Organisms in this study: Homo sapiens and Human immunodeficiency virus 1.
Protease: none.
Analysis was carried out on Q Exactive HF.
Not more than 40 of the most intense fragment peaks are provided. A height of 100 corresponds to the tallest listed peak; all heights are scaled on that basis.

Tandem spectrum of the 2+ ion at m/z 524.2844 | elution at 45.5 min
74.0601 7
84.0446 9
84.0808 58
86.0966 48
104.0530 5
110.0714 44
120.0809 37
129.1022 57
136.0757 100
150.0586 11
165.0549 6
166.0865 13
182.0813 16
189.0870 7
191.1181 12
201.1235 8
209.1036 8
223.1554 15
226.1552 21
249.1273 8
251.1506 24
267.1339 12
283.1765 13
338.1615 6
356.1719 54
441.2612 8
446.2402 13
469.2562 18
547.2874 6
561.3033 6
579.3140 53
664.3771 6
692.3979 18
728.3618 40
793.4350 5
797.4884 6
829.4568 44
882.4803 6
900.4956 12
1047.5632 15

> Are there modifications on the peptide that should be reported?
No, none.

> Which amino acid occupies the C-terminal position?
It is phenylalanine (F).

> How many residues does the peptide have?
The peptide is 9 residues long.

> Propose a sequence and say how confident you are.
FAHLPKSTF
Certainty: confident

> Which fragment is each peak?
74.0601 imm(T) | 84.0808 imm(K-NH3) | 86.0966 imm(L/I) | 110.0714 imm(H) | 120.0809 imm(F) | 166.0865 y1 | 189.0870 internal ST | 191.1181 a2 | 209.1036 internal AH | 223.1554 internal HL-CO | 226.1552 internal PK | 251.1506 internal HL | 267.1339 y2 | 338.1615 b3-H2O | 356.1719 b3 | 441.2612 a4 | 469.2562 b4 | 561.3033 y5-H2O | 579.3140 y5 | 692.3979 y6 | 829.4568 y7 | 882.4803 b8 | 900.4956 y8 | 1047.5632 precursor